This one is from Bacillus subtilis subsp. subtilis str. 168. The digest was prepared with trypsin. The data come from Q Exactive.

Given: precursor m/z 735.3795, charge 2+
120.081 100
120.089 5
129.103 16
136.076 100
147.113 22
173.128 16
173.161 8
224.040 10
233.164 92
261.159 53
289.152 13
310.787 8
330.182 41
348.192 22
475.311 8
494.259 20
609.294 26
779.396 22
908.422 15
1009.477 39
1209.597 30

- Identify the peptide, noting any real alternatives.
  1. LFSLTEAVDFAEK	0.99

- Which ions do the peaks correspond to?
  147.113 = y1, 494.259 = y4, 609.294 = y5, 779.396 = y7, 908.422 = y8, 1009.477 = y9, 1209.597 = y11, 261.159 = b2, 348.192 = b3, 129.103 = y1-H2O, 330.182 = b3-H2O, 233.164 = a2, 120.081 = imm. F